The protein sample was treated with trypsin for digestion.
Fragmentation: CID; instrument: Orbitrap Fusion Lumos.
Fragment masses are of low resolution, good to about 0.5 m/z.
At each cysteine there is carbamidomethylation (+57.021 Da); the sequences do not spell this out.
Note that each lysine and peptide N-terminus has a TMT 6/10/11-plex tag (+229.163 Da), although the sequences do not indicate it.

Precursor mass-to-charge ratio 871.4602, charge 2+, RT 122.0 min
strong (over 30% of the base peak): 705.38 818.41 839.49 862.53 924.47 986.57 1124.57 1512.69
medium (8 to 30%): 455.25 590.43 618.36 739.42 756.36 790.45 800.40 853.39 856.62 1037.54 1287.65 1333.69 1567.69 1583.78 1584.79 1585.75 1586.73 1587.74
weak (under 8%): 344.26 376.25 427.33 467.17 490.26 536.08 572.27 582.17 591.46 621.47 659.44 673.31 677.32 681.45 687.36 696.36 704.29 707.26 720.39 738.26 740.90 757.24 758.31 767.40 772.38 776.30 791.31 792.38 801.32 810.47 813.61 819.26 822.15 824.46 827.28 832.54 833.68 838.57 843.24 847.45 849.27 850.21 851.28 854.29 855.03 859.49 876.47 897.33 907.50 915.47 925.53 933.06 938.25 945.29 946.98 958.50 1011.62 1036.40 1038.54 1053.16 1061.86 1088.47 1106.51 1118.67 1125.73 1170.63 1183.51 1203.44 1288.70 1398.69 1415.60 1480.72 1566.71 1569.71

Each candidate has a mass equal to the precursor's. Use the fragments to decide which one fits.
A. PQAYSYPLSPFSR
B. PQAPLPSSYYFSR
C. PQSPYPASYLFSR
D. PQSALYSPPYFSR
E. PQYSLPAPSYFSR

Result: E, PQYSLPAPSYFSR. Matched b and y ion counts: 9 for A, 10 for B, 8 for C, 10 for D and 19 for E.

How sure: confident
Ions assigned: 427.33 -> a2 | 455.25 -> b2 | 572.27 -> y4 | 590.43 -> a3 | 618.36 -> b3 | 659.44 -> y5 | 677.32 -> a4 | 687.36 -> b4-H2O | 705.38 -> b4 | 738.26 -> y6-H2O | 739.42 -> y6-NH3 | 756.36 -> y6 | 757.24 -> y6+i | 790.45 -> a5 | 800.40 -> b5-H2O | 801.32 -> b5-H2O+i | 810.47 -> y7-NH3 | 818.41 -> b5 | 819.26 -> b5+i | 862.53 -> p-H2O^2 | 907.50 -> y8-NH3 | 915.47 -> b6 | 924.47 -> y8 | 925.53 -> y8+i | 986.57 -> b7 | 1037.54 -> y9 | 1038.54 -> y9+i | 1106.51 -> y10-H2O | 1124.57 -> y10 | 1125.73 -> y10+i | 1170.63 -> b9 | 1287.65 -> y11 | 1288.70 -> y11+i | 1333.69 -> b10 | 1398.69 -> y12-NH3 | 1415.60 -> y12 | 1480.72 -> b11 | 1567.69 -> b12